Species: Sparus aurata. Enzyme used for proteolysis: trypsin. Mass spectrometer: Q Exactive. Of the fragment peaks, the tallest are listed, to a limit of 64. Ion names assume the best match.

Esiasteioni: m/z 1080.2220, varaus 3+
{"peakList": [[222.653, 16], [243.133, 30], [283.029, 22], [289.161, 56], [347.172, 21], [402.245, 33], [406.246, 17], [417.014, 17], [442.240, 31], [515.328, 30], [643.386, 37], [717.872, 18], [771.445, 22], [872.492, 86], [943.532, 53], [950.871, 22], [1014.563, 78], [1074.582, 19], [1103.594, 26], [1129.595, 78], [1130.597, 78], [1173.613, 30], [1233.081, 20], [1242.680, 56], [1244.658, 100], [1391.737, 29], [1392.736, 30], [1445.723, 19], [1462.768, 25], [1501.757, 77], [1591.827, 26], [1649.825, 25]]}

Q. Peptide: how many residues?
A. It contains 29 residues.

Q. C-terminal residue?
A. Arginine, symbol R.

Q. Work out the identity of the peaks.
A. b11 = 1244.658, y7 = 872.492, y9 = 1014.563, y10 13C = 1130.597, y10 = 1129.595, y14 = 1501.757, y11 = 1242.680, y2 = 289.161, y8 = 943.532, y5 = 643.386, y3 = 402.245, y4 = 515.328, b2 = 243.133, b12 13C = 1392.736, b10 = 1173.613, b12 = 1391.737, b13 = 1462.768, y6 = 771.445, FAQ internal = 347.172

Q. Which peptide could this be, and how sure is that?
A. LELAQYREVAAFAQFGSDLDAATQQLLNR (99%)